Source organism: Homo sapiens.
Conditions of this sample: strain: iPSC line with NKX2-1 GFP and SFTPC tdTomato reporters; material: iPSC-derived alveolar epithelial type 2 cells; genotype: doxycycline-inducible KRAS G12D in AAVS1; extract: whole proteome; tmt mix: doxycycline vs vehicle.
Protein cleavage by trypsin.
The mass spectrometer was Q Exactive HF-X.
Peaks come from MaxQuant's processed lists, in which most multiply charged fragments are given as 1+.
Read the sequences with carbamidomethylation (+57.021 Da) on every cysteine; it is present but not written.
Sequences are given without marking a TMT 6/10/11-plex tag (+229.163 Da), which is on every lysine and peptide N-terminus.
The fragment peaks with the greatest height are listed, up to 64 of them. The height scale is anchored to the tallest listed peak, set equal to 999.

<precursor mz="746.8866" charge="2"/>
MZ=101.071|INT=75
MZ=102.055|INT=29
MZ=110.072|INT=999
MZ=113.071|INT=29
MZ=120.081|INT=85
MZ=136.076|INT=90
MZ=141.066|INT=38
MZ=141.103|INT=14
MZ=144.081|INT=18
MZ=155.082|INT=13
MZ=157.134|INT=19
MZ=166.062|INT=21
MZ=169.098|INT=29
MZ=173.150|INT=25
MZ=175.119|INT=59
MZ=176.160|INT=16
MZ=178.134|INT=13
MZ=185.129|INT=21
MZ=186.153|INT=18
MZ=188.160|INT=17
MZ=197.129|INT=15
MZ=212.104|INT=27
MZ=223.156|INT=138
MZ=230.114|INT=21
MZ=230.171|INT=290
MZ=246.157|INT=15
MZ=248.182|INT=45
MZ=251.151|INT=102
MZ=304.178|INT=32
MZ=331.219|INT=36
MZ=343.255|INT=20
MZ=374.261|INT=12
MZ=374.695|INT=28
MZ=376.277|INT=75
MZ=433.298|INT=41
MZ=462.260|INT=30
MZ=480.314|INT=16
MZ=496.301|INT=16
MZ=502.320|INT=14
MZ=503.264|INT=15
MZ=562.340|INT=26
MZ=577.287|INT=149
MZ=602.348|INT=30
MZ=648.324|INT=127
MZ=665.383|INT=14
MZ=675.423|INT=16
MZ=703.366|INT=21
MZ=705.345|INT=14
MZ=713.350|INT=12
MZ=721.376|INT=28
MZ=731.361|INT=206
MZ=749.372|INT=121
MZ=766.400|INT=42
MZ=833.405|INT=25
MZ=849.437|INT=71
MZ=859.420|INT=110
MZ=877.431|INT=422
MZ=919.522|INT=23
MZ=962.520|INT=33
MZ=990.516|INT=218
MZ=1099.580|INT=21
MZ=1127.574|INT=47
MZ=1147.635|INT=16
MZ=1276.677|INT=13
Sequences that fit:
- TMDATQIHIAY [high]
Matched intensity: 77%; Species: Homo sapiens; Order not shown by the fragments: I9-Y11
Interpreted peaks:
MZ=101.071|INT=75 "immonium Q"
MZ=102.055|INT=29 "n/a"
MZ=110.072|INT=999 "immonium H"
MZ=113.071|INT=29 "n/a"
MZ=120.081|INT=85 "n/a"
MZ=136.076|INT=90 "immonium Y"
MZ=141.066|INT=38 "n/a"
MZ=141.103|INT=14 "n/a"
MZ=144.081|INT=18 "n/a"
MZ=155.082|INT=13 "n/a"
MZ=157.134|INT=19 "internal IA-CO"
MZ=166.062|INT=21 "n/a"
MZ=169.098|INT=29 "n/a"
MZ=173.150|INT=25 "n/a"
MZ=175.119|INT=59 "n/a"
MZ=176.160|INT=16 "n/a"
MZ=178.134|INT=13 "n/a"
MZ=185.129|INT=21 "internal IA"
MZ=186.153|INT=18 "n/a"
MZ=188.160|INT=17 "n/a"
MZ=197.129|INT=15 "n/a"
MZ=212.104|INT=27 "internal TQ-H2O"
MZ=223.156|INT=138 "internal IH-CO"
MZ=230.114|INT=21 "internal TQ"
MZ=230.171|INT=290 "tag ion"
MZ=246.157|INT=15 "n/a"
MZ=248.182|INT=45 "n/a"
MZ=251.151|INT=102 "internal IH"
MZ=304.178|INT=32 "n/a"
MZ=331.219|INT=36 "b1"
MZ=343.255|INT=20 "n/a"
MZ=374.261|INT=12 "n/a"
MZ=374.695|INT=28 "n/a"
MZ=376.277|INT=75 "n/a"
MZ=433.298|INT=41 "n/a"
MZ=462.260|INT=30 "b2"
MZ=480.314|INT=16 "n/a"
MZ=496.301|INT=16 "n/a"
MZ=502.320|INT=14 "n/a"
MZ=503.264|INT=15 "y4"
MZ=562.340|INT=26 "n/a"
MZ=577.287|INT=149 "b3"
MZ=602.348|INT=30 "n/a"
MZ=648.324|INT=127 "b4"
MZ=665.383|INT=14 "n/a"
MZ=675.423|INT=16 "n/a"
MZ=703.366|INT=21 "n/a"
MZ=705.345|INT=14 "n/a"
MZ=713.350|INT=12 "n/a"
MZ=721.376|INT=28 "a5"
MZ=731.361|INT=206 "b5-H2O"
MZ=749.372|INT=121 "b5"
MZ=766.400|INT=42 "n/a"
MZ=833.405|INT=25 "n/a"
MZ=849.437|INT=71 "a6"
MZ=859.420|INT=110 "b6-H2O"
MZ=877.431|INT=422 "b6"
MZ=919.522|INT=23 "n/a"
MZ=962.520|INT=33 "a7"
MZ=990.516|INT=218 "b7"
MZ=1099.580|INT=21 "a8"
MZ=1127.574|INT=47 "b8"
MZ=1147.635|INT=16 "n/a"
MZ=1276.677|INT=13 "n/a"